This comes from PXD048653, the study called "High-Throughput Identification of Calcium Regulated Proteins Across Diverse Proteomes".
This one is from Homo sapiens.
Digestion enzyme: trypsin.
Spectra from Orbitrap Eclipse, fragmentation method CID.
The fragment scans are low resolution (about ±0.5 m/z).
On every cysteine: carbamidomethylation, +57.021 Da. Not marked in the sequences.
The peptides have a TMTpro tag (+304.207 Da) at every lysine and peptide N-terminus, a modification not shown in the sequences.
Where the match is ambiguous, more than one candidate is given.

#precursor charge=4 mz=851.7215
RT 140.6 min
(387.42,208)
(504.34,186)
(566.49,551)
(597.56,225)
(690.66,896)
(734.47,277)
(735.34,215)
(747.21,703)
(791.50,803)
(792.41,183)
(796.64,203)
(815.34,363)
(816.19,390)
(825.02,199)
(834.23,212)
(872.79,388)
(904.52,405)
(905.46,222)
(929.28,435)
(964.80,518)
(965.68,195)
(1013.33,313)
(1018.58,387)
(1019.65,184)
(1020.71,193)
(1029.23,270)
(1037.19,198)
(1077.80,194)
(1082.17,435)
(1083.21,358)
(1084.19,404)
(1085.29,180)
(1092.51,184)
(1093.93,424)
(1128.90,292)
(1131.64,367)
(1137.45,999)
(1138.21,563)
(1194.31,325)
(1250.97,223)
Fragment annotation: {"y8^2": 597.56, "y10^2": 690.66, "y11^2": 747.21, "y13^2": 872.79, "y14^2": 929.28, "y15^2": 964.80, "y16^2": 1029.23, "y17^2": 1093.93, "y18^2": 1137.45, "y20^2": 1250.97, "y20^3": 834.23, "b2": 504.34, "b4": 734.47, "b5": 791.50, "b6": 904.52, "b7": 1018.58, "b8": 1131.64, "b16^2": 1013.33, "b5 iso1": 792.41, "b6 iso1": 905.46, "b7 iso1": 1019.65}
First choice: AQTEGINISEEALNHLGEIGTKTTLR
Assignment confidence: 0.99
Not ruled out: nothing close
Formula: C134[13C]14H249N37[15N]4O49 | Monoisotopic mass: 3402.8604 Da | Matched intensity: 60% | Cleavages seen: 14 of 25 | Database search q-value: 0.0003 | From protein: RuvB-like 1 (RUVBL1, Q9Y265) | Species: Homo sapiens | Observed mass: 3402.857 Da | Stretches of unproven order: A1-Q2, T3-E4, N14-H15, G17-E18, I19-R26